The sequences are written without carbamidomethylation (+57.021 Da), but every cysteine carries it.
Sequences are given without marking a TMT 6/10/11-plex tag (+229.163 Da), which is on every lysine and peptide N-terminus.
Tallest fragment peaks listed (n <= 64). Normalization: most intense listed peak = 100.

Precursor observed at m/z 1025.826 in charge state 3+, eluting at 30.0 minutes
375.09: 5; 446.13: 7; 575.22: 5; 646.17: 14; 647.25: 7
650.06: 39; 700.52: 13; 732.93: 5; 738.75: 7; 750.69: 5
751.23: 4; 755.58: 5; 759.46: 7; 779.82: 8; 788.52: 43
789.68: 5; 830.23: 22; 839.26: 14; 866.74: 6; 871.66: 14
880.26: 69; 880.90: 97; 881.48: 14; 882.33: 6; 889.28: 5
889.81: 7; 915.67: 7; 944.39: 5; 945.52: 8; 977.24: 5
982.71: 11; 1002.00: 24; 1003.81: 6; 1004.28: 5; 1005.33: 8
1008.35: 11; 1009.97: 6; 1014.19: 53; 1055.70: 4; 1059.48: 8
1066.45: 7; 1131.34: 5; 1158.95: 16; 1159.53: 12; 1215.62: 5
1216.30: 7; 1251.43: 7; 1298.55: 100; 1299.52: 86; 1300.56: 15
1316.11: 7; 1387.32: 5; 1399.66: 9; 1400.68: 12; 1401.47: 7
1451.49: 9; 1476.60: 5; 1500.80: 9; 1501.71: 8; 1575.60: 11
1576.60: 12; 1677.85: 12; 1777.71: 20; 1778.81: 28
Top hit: DALNSGSAGTEDEVTTPAADNAIAEAAER (90%)
Modified residues: only the fixed ones | Theoretical neutral mass: 3074.4479 Da | Bonds covered: 14 of 28 | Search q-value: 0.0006 | From protein: Modulator of FtsH protease HflC (hflC, P0ABC5) | Taxon: Escherichia coli | Order not shown by the fragments: D1-A8, G9-E13, P17-A19, A27-E28
Fragment annotation: 375.09 (y3), 446.13 (y4), 575.22 (y5), 646.17 (y6), 830.23 (y8), 944.39 (y9), 1059.48 (y10), 1298.55 (y13), 650.06 (y13++), 1399.66 (y14), 700.52 (y14++), 1500.80 (y15), 750.69 (y15++), 945.52 (b8), 1476.60 (b13), 738.75 (b13++), 1575.60 (b14), 788.52 (b14++), 839.26 (b15++), 1777.71 (b16), 889.81 (b16++), 1158.95 (b22++), 1215.62 (b23++), 1451.49 (b28++), 880.26 (b16-H2O++), 779.82 (b14-H2O++ or b14-NH3++), 647.25 (y6 isotope), 1299.52 (y13 isotope), 1501.71 (y15 isotope), 1576.60 (b14 isotope)

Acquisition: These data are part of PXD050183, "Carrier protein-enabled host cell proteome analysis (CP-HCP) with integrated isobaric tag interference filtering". The analysed material came from Escherichia coli. Digestion of the proteins employed trypsin. Instrument: Orbitrap Fusion (fragmentation by CID). Expect fragment mass errors of up to 0.5 m/z.